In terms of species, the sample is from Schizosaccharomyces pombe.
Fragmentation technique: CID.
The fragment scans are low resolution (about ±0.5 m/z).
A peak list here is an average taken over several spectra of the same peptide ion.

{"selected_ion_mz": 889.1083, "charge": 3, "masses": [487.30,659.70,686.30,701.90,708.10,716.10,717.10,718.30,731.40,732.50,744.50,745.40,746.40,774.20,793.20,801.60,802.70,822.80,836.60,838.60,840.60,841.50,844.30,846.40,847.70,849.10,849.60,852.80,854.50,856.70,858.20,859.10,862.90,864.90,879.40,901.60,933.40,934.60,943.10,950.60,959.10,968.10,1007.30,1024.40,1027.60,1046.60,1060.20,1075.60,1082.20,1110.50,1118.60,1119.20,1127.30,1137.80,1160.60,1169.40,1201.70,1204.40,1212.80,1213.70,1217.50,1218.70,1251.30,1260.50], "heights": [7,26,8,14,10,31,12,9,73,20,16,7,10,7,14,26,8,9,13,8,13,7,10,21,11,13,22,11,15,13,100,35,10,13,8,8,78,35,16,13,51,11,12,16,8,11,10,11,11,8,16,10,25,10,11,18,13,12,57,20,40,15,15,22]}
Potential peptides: {"QLSTSTYSSEHNIGNISDPFLQVK": 0.99}
Mods: none
Elemental formula: C116H181N31O41
Calculated monoisotopic mass: 2664.3031 Da
Backbone bonds with an ion: 12 of 23
Protein match: AP-1 complex subunit gamma-1 (apl4, Q9UU81)
Protein positions: 253-276
Annotated peaks: {"y4": 487.30, "y6": 731.40, "y6 M+1": 732.50, "y7": 846.40, "y8": 933.40, "y8 M+1": 934.60, "y17++": 943.10, "b18-H2O++": 959.10, "b18++": 968.10, "y18++": 1024.40, "y9": 1046.60, "y20++": 1118.60, "y10": 1160.60, "y21++": 1169.40, "y22++": 1212.80, "y11": 1217.50, "y11 M+1": 1218.70}